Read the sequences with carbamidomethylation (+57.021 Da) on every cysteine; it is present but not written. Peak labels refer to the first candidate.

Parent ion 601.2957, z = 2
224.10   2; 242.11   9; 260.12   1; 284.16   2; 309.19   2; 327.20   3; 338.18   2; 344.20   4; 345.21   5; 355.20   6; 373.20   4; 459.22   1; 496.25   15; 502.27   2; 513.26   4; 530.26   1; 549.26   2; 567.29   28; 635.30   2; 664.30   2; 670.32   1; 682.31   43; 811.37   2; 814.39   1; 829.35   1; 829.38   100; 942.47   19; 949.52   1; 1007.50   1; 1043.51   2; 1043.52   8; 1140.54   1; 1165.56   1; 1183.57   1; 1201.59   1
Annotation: y2 = 338.18; y4 = 496.25; y5 = 567.29; y6 = 682.31; y7 = 829.38; y8 = 942.47; y9 = 1043.52; b3 = 260.12; b4 = 373.20; b6 = 635.30; y6-H2O = 664.30; y7-H2O = 811.37; y9-H2O^2+ = 513.26; b3-H2O = 242.11; b4-H2O = 355.20; b5-H2O = 502.27; a4 = 345.21; precursor = 1201.59
Candidate: ASTIFDAGTYR
Confidence: 99%
Mods: none; Bond coverage: 7 of 10; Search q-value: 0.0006; Source protein: Starch-binding associating with outer membrane (SAMN05444388_101373, A0A1M5GES7); Taxon: Flavobacterium johnsoniae; Neutral mass: 1200.577 Da; Termini: one end was not made by the enzyme; Order not fixed by the main ion series: A1-S2, G8-T9, Y10-R11

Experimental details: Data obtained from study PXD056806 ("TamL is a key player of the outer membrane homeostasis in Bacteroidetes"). Organism: Flavobacterium johnsoniae. Recorded for this sample: medium: CYE medium. Protein digestion was performed with trypsin. Acquired on timsTOF Pro.